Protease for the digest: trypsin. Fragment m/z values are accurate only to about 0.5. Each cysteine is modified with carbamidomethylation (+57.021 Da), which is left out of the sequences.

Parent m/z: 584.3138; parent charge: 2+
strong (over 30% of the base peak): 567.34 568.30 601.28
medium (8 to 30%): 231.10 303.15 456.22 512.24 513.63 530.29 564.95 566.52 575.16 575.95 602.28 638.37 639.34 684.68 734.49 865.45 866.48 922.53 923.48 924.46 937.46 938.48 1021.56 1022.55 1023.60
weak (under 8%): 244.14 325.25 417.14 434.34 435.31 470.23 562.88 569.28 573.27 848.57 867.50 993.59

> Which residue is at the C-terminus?
Lysine, written K.

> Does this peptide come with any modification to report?
Modifications to report: none.

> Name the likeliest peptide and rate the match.
YRELTAMGVK (prob. 0.99)

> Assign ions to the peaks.
303.15: b2-17 or y3
417.14: y4-17
434.34: y4
575.16: parent-18^2
734.49: b6
865.45: b7
922.53: b8
923.48: b8 iso1
993.59: a9
1021.56: b9
1022.55: b9 iso1